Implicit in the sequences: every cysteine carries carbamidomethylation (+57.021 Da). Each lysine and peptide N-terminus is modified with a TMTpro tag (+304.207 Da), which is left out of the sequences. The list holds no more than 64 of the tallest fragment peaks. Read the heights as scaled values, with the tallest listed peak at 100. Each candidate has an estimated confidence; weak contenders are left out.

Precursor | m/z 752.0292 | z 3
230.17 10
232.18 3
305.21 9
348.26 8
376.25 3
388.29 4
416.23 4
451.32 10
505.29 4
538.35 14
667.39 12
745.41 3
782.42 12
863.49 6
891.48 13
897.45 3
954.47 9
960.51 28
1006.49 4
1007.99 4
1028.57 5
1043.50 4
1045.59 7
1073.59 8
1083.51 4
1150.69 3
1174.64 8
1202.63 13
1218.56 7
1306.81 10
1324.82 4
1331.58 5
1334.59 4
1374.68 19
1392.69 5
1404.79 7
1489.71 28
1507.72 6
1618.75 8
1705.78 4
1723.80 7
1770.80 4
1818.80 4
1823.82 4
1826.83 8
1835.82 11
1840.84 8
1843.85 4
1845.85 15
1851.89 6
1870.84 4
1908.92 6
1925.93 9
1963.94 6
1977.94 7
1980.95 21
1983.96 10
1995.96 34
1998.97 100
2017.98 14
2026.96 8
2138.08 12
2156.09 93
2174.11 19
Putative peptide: AERTES[+79.9663]LEGDDESK, probability 99%
Chemical formula: C77[13C]14H151N20[15N]4O39P
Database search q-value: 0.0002
Protein match: Zinc finger CCCH domain-containing protein 13 (Zc3h13, E9Q784)
Residues: 1494-1507
Species: Mus musculus
Precursor neutral mass: 2253.066 Da
Order not shown by the fragments: R3-E5, S6-L7
Annotation:
y1 451.32
y2 538.35
y3 667.39
y4 782.42
y5 897.45
y6 954.47
y7 1083.51
b1 376.25
b2 505.29
b5 891.48
b4-NH3 745.41
b6-H3PO4 960.51
b7-H3PO4 1073.59
b8-H3PO4 1202.63
b10-H3PO4 1374.68
b11-H3PO4 1489.71
b12-H3PO4 1618.75
b13-H3PO4 1705.78
a1 348.26
a5 863.49
tag ion 305.21

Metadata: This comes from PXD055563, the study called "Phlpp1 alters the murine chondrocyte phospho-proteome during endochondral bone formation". Species of origin: Mus musculus. Sample conditions: material: chondrocytes; extract: phosphopeptide enriched (Fe-NTA); fraction: 04. The peptides result from digestion with trypsin. Which instrument? Orbitrap Fusion Lumos.